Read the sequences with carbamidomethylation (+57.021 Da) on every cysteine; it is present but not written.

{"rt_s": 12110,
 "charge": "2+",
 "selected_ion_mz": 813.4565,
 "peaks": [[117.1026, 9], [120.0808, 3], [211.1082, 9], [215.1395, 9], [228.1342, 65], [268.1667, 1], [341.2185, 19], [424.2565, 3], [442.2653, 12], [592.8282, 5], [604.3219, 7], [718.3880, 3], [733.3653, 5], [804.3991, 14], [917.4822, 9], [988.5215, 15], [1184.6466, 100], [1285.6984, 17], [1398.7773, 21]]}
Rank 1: VQLTPVALAEGMAVAR
Confidence: 0.99
Molecular formula: C71H124N20O21S | Monoisotopic mass: 1624.8971 Da | Error: +0.9 ppm | Intensity explained: 96% | Backbone bonds with an ion: 8 of 15 | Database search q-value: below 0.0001 | Protein match: Glutathione reductase (gor, Q88GA5) | Residues: 307-322 | Species: Pseudomonas putida | Precursor neutral mass: 1624.898 Da
Assignments: 211.1082 = b2-NH3, 215.1395 = int(LT), 228.1342 = b2, 268.1667 = int(PVA), 341.2185 = b3, 424.2565 = b4-H2O, 442.2653 = b4, 592.8282 = y12^2+, 604.3219 = y6, 733.3653 = y7, 804.3991 = y8, 917.4822 = y9, 988.5215 = y10, 1184.6466 = y12, 1285.6984 = y13, 1398.7773 = y14

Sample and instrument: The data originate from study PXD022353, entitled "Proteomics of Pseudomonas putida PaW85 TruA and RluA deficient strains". Sample species: Pseudomonas putida KT2440. Conditions of this sample: strain: PaW85 (KT2440 isogenic); material: whole cells; genotype: truA deletion; medium: M9 glucose + casamino acids; time: mid-log phase. Proteolysis was carried out with trypsin. Measured on LTQ Orbitrap XL.